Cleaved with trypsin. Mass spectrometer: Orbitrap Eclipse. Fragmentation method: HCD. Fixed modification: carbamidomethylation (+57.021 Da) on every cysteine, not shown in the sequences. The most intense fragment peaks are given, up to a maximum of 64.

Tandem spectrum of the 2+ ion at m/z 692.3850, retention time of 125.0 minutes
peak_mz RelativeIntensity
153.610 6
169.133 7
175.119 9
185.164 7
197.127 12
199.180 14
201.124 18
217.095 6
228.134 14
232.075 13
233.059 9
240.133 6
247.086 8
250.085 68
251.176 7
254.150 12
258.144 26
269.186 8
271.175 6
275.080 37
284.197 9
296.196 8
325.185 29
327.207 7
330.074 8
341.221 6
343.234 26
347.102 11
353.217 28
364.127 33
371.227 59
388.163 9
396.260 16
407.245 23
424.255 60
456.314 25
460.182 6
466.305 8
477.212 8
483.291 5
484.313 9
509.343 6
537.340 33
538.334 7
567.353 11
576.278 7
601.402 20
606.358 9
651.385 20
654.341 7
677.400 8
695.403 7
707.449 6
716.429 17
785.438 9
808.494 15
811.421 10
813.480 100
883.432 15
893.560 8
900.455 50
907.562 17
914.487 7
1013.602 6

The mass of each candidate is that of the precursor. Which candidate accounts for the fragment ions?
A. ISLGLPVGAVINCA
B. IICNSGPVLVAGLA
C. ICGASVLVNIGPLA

The peptide is ISLGLPVGAVINCA (A).

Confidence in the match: 99%
Matched peaks: 250.085 -> y2; 424.255 -> internal-PVGAV; 371.227 -> b4; 900.455 -> y9; 537.340 -> internal-PVGAVI; 364.127 -> y3; 325.185 -> internal-PVGA; 353.217 -> b4-H2O; 343.234 -> a4; 258.144 -> internal-SLG; 456.314 -> a5; 201.124 -> b2; 907.562 -> b10; 883.432 -> y9-NH3; 808.494 -> b9; 228.134 -> internal-VGA; 232.075 -> y2-H2O; 254.150 -> internal-PVG; 347.102 -> y3-NH3; 388.163 -> internal-INC; 284.197 -> internal-LGL; 484.313 -> b5; 296.196 -> b3-H2O; 477.212 -> y4; 466.305 -> b5-H2O; 576.278 -> y5; 240.133 -> internal-SLG-H2O; 341.221 -> internal-GAVI; 460.182 -> y4-NH3